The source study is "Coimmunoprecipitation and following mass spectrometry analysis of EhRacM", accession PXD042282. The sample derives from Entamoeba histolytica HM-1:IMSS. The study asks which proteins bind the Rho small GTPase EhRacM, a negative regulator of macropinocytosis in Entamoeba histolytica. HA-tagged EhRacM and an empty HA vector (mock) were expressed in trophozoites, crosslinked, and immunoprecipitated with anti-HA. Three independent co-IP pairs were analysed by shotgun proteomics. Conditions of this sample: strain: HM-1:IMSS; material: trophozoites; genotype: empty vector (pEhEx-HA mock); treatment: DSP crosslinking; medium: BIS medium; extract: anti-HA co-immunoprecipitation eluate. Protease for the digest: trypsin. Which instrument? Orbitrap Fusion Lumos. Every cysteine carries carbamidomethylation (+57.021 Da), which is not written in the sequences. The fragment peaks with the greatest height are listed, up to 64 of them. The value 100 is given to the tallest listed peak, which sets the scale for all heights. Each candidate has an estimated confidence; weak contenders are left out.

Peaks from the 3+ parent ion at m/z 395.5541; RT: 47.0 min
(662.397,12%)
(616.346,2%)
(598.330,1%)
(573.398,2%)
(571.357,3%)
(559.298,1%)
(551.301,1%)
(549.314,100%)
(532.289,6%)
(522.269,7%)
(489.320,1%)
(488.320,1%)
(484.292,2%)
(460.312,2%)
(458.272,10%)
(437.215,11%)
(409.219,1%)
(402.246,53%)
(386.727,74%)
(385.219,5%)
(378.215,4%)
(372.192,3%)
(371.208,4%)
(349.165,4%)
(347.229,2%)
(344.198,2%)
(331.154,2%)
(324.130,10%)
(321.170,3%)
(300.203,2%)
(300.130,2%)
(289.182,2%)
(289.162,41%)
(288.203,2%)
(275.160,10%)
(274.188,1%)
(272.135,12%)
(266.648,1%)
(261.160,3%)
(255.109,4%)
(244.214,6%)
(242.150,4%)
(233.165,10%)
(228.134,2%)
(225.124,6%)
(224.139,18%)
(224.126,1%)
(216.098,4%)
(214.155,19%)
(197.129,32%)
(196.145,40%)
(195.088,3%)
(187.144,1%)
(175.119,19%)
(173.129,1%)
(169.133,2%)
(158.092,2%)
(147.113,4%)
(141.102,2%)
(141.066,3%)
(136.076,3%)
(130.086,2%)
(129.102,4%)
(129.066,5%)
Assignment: GHEIIISM(+15.99)IR - highly likely, 90%
Mods: oxidation on M8; Theoretical neutral mass: 1183.6383 Da; Precursor error: +1.8 ppm; Species: Entamoeba histolytica; Neutral mass: 1183.640 Da; Order taken from the database: G1-H2, S7-M8
Interpreted peaks: 158.092 y1-NH3, 175.119 y1, 195.088 b2, 266.648 b5-H2O++, 288.203 y2, 324.130 b3, 409.219 a4, 437.215 b4, 458.272 y4-CH4SO, 522.269 y4, 532.289 b5-H2O, 571.357 y5-CH4SO